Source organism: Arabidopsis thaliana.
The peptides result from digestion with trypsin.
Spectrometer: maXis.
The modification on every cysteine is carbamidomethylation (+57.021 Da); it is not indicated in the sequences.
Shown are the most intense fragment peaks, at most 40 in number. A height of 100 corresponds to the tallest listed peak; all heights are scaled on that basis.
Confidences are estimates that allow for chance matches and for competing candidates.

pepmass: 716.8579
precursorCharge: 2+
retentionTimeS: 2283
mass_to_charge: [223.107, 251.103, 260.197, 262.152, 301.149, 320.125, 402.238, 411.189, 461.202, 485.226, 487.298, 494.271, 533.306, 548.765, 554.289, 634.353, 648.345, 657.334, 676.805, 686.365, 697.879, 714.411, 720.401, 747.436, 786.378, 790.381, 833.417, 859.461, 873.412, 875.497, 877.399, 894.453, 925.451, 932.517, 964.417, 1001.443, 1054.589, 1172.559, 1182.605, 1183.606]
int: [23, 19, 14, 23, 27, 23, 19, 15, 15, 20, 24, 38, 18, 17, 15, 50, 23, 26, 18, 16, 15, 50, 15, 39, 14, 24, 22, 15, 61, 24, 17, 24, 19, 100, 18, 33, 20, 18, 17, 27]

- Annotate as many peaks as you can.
  223.107 is a2 | 251.103 is b2 | 320.125 is b3-H2O | 533.306 is y5 | 634.353 is y6 | 747.436 is y7 | 875.497 is y8 | 932.517 is y9 | 1182.605 is y11

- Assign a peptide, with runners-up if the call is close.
    SYSYGQLTSSALR (prob. 0.99)